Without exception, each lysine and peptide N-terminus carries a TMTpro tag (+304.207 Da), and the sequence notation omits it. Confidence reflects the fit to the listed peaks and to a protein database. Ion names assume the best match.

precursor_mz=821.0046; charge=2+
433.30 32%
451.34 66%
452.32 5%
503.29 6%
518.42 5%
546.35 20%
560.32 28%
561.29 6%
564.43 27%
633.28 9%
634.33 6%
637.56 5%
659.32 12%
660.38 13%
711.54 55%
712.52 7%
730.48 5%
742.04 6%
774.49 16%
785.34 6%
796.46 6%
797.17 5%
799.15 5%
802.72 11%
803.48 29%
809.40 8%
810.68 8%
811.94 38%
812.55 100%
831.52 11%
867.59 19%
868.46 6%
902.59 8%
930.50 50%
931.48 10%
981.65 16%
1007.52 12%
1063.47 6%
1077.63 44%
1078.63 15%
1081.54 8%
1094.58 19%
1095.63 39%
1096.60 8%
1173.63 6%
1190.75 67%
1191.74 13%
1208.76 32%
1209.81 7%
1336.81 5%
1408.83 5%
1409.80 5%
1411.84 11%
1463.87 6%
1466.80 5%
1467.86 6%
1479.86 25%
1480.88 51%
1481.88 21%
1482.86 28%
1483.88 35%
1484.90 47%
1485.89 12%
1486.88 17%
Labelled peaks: y1+ +K 451.34 | y2+ +I 564.43 | y3+ +F 711.54 | y4+ +V 810.68 | y5+ +G 867.59 | y6+ +N 981.65 | y7+ +N 1095.63 | y8+ +I 1208.76 | b1+ +Q 433.30 | b2+ +I 546.35 | b3+ +N 660.38 | b4+ +N 774.49 | b5+ +G 831.52 | b6+ +V 930.50 | b7+ +F 1077.63 | b8+ +I 1190.75 | b8-NH3+ 1173.63 | a2+ 518.42 | a5+ 803.48 | a6+ 902.59 | precursor-H2O++ 811.94 | y1+ iso1 452.32 | y3+ iso1 712.52 | y5+ iso1 868.46 | b6+ iso1 931.48 | y7+ iso1 1096.60 | y8+ iso1 1209.81
Likeliest peptide: QINNGVFIK 0.99
PTMs: only the fixed ones
Molecular formula: C63[13C]14H127N15[15N]4O19
Theoretical neutral mass: 1639.9907 Da
Matched intensity: 53%
Backbone bonds with an ion: 8 of 8
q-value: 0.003
Species: Drosophila melanogaster

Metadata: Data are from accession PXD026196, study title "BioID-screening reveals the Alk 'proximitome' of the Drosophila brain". Sample species: Drosophila melanogaster. Conditions of this sample: material: larval brain; extract: streptavidin pull-down of biotinylated proteins. For digestion, trypsin was used. Tandem mass spectra were obtained on Orbitrap Fusion Lumos by means of CID fragmentation. Fragment masses are of low resolution, good to about 0.5 m/z.